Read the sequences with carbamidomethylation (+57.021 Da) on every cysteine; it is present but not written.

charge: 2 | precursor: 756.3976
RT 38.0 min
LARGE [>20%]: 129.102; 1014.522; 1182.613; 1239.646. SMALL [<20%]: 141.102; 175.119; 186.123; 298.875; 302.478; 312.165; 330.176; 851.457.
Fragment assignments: 175.119 -> y1; 186.123 -> int(GK); 312.165 -> b4-18; 330.176 -> b4; 851.457 -> y7; 1014.522 -> y8; 1182.613 -> y10; 1239.646 -> y11
Candidate sequences:
- SGKGPAYIEAVTYR - 0.90
Modified residues: none
Formula: C68H106N18O21
Calculated monoisotopic mass: 1510.7780 Da
Precursor error: +1.8 ppm
Bonds covered: 5 of 13
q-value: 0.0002
Observed mass: 1510.781 Da
Residues the ladder does not order: S1-K3, P5-A6, I8-Y13

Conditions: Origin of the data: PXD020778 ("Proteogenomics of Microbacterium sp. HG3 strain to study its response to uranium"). The sample was sourced from Microbacterium sp. Experimental condition: strain: HG3. Cleaved with trypsin. Instrument of acquisition: Q Exactive HF.